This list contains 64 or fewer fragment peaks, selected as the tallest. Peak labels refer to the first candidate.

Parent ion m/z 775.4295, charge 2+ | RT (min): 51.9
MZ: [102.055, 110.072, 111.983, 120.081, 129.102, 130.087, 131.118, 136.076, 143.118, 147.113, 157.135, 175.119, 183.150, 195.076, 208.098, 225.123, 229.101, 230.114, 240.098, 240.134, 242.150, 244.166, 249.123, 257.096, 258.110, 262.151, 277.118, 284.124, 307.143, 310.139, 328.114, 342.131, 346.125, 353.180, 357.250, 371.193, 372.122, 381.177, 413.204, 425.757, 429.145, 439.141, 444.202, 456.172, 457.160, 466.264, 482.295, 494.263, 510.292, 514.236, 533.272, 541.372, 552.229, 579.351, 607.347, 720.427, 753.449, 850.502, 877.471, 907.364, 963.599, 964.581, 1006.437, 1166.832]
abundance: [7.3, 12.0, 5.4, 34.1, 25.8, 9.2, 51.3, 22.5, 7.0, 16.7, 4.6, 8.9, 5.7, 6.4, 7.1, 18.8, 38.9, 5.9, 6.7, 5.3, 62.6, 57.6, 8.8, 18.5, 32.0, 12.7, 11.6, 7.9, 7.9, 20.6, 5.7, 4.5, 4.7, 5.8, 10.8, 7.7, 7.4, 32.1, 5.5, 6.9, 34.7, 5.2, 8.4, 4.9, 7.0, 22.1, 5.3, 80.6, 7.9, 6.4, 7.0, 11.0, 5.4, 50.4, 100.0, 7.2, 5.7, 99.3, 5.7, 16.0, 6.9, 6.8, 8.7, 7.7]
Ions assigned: 147.113 [y1 +K], 244.166 [y2 +P], 357.250 [y3 +L], 541.372 [y5 +AL], 753.449 [y7 +PD], 850.502 [y8 +P], 425.757 [y8(2+)], 482.295 [y9(2+) +L], 242.150 [b2 +IQ], 371.193 [b3 +E], 129.102 [y1-H2O], 130.087 [y1-NH3], 225.123 [b2-NH3], 353.180 [b3-H2O], 284.124 [internal-PDA], 310.139 [internal-PPD], 328.114 [internal-ETD-H2O], 346.125 [internal-ETD], 381.177 [internal-PPDA], 494.263 [internal-PPDAL], 510.292 [internal-PDALL], 607.347 [internal-PPDALL], 102.055 [Imm-E]
Sequences that fit:
1) IQETDLPPDALLPK	high
Mods: none; Elemental formula: C70H116N16O23; Mass error: +2.9 ppm; Bond coverage: 9 of 13; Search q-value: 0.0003; Measured neutral mass: 1548.844 Da; Order taken from the database: I1-Q2, T4-D5, P8-D9, A10-L11

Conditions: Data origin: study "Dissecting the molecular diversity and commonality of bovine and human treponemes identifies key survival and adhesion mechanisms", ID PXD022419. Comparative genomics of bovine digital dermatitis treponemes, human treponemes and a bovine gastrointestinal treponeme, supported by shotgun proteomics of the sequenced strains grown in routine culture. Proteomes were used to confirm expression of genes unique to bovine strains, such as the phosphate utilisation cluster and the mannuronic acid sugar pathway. Sample details: organism: Treponema pedis; material: cell pellet. Digestion of the proteins employed trypsin. The spectra were recorded on Q Exactive.